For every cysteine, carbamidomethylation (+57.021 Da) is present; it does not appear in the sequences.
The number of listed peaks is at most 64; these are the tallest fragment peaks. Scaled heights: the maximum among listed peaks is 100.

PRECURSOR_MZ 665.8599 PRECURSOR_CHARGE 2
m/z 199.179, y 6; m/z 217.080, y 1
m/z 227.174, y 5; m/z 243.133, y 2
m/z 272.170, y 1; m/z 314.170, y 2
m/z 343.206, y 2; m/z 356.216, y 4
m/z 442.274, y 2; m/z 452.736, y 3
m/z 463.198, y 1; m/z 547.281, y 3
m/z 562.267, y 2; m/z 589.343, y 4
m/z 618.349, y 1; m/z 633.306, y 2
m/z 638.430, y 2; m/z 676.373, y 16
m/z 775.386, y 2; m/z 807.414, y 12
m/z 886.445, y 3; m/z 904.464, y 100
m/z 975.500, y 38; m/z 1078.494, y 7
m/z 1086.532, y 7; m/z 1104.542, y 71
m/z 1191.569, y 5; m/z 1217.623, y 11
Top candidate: ILEAPMSFVAPR
Estimated probability: 0.99
Mods: none
Chemical formula: C61H99N15O16S
Theoretical neutral mass: 1329.7115 Da
Precursor mass error: -4.7 ppm
Cleavages seen: 10 of 11
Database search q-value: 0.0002
Fragment ions: y2 272.17, y3 343.21, y4 442.27, y5 589.34, y6 676.37, y7 807.41, y8 904.46, y8++ 452.74, y9 975.50, y10 1104.54, y11 1217.62, b2 227.17, b3 356.22, y10-H2O 1086.53, a2 199.18, internal LE 243.13, internal LEA 314.17, internal PMSF 463.20, internal PMSFV 562.27, internal PMSFVA 633.31

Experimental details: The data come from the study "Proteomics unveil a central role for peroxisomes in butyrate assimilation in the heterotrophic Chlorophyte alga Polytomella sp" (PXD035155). Origin (species): Polytomella sp. SAG 198.80. Protein cleavage by trypsin. Instrument = Q Exactive HF.